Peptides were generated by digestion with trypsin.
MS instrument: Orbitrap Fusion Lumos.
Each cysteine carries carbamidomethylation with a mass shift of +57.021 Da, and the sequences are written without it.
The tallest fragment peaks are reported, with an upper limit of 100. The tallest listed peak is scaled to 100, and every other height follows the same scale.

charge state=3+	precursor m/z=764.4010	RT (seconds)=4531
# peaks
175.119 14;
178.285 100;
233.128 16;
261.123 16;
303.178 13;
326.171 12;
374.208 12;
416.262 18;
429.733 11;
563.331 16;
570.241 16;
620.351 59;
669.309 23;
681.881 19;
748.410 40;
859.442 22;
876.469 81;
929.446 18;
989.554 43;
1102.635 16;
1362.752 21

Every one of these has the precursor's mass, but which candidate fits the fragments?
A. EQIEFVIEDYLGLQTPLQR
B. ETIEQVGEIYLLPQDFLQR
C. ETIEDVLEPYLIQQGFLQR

Choice C, ETIEDVLEPYLIQQGFLQR.

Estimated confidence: near certain, 99%
Peak annotations: y1 at 175.119; PY-CO internal at 233.128; PY internal at 261.123; y2 at 303.178; b3-H2O at 326.171; PYL internal at 374.208; y3 at 416.262; y4 at 563.331; b5-H2O at 570.241; y5 at 620.351; b6-H2O at 669.309; y11^2 at 681.881; y6 at 748.410; y7-NH3 at 859.442; y7 at 876.469; b8 at 929.446; y8 at 989.554; y9 at 1102.635; y11 at 1362.752